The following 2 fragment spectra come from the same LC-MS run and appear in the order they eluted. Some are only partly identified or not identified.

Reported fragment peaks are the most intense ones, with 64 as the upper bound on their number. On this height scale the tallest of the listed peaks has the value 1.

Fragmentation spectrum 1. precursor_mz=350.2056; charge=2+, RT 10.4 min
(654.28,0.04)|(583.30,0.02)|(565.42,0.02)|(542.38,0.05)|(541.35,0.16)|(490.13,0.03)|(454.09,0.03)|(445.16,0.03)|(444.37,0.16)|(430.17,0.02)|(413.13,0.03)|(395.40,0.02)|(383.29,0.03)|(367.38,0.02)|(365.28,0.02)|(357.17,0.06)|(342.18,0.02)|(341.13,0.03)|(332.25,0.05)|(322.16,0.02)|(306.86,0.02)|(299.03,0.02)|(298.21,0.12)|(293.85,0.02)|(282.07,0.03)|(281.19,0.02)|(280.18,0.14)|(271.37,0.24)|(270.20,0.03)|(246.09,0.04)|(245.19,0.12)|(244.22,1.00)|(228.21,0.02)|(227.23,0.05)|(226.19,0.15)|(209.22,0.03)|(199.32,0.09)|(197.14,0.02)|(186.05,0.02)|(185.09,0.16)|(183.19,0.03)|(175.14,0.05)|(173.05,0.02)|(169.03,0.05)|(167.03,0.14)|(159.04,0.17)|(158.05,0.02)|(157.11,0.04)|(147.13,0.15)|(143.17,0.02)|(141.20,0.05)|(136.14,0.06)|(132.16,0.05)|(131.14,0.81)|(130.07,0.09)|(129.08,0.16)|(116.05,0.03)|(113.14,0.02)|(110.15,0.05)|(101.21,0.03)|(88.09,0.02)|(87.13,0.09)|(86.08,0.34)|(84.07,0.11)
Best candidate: SAPSIPK
Confidence: very likely
Other possibilities: n/a
Formula: C31H54N8O10
Intensity explained: 60%
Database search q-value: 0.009
Assigned peaks: 86.08 is imm(L/I); 129.08 is y(1)-H2O; 131.14 is a(2); 147.13 is y(1); 159.04 is b(2); 226.19 is y(2)-H2O; 244.22 is y(2); 271.37 is y(5)(2+); 357.17 is y(3); 444.37 is y(4); 541.35 is y(5); 542.38 is y(5) iso1

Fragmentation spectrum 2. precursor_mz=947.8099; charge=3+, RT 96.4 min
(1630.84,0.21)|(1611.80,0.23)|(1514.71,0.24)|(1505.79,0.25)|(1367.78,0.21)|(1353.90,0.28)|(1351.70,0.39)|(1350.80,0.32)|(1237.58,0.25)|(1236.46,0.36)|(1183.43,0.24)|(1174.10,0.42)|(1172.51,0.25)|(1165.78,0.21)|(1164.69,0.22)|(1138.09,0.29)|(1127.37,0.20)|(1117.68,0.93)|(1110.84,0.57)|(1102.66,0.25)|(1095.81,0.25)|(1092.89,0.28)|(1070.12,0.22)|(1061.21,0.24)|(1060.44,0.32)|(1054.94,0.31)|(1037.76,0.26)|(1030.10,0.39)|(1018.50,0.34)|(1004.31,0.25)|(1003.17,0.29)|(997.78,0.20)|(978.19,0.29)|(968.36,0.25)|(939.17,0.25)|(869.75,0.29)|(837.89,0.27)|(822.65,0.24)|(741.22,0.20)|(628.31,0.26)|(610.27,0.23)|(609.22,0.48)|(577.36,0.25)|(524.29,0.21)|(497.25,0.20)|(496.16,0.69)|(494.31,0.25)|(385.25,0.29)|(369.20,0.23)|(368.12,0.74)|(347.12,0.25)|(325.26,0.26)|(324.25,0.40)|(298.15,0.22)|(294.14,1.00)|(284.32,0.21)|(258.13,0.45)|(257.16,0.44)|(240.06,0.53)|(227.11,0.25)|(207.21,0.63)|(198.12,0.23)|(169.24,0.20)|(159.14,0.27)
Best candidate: unassigned

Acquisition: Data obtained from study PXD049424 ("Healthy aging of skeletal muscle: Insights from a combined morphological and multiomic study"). Material from Homo sapiens was analysed. Sample details: material: skeletal muscle biopsy; clinical group: healthy (no neuromuscular disorder); extract: whole tissue protein lysate, tryptic digest. Proteolytic enzyme: trypsin. The spectra come from Orbitrap Fusion Lumos, and fragmentation was by HCD. MS2 resolution: low (0.5 m/z tolerance).